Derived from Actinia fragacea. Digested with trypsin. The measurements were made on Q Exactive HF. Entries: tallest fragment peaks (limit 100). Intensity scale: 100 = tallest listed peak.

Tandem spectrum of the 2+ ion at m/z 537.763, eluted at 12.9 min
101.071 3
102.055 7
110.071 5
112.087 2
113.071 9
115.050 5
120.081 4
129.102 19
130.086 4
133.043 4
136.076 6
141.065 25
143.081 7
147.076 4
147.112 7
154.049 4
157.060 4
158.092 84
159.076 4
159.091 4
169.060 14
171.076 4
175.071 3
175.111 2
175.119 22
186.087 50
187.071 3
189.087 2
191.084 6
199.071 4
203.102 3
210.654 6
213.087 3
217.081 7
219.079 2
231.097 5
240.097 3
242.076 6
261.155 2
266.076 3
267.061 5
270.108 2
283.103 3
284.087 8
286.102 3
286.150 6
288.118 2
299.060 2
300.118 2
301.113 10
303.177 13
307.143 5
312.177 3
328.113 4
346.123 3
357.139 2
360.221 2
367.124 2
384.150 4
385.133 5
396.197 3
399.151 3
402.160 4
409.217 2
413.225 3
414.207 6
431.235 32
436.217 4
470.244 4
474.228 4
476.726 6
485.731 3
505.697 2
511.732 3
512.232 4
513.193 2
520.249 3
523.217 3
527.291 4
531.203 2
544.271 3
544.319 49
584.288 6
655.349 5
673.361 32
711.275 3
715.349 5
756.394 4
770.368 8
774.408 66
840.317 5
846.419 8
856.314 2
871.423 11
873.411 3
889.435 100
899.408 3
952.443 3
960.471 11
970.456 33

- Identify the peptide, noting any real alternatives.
  NADTEIQQR (prob. 99%)

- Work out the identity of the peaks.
  175.119 -> y1 | 303.177 -> y2 | 431.235 -> y3 | 544.319 -> y4 | 673.361 -> y5 | 774.408 -> y6 | 889.435 -> y7 | 960.471 -> y8 | 186.087 -> b2 | 301.113 -> b3 | 402.160 -> b4 | 531.203 -> b5 | 286.150 -> y2-NH3 | 413.225 -> y3-H2O | 414.207 -> y3-NH3 | 527.291 -> y4-NH3 | 655.349 -> y5-H2O | 756.394 -> y6-H2O | 871.423 -> y7-H2O | 436.217 -> y7-H2O²⁺ | 169.060 -> b2-NH3 | 283.103 -> b3-H2O | 284.087 -> b3-NH3 | 384.150 -> b4-H2O | 385.133 -> b4-NH3 | 513.193 -> b5-H2O | 158.092 -> a2 | 159.076 -> int(AD-CO) | 187.071 -> int(AD) | 189.087 -> int(DT-CO) | 199.071 -> int(DT-H2O) | 203.102 -> int(TE-CO) | 213.087 -> int(TE-H2O) | 217.081 -> int(DT) | 231.097 -> int(TE) | 270.108 -> int(ADT-H2O) | 288.118 -> int(ADT) | 328.113 -> int(DTE-H2O) | 346.123 -> int(DTE) | 101.071 -> imm Q | 102.055 -> imm E | 112.087 -> imm R-NH3

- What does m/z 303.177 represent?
  The peak at m/z 303.177 comes from y2, that is, the last 2 residues (QR), charge 1+.

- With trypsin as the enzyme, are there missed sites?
  The peptide contains none.

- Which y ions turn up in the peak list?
  y1, y2, y3, y4, y5, y6, y7 and y8.

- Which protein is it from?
  AP-2 complex subunit alpha (LOC116302853, A0A6P8IMR0, Actinia tenebrosa), residues 570 to 578.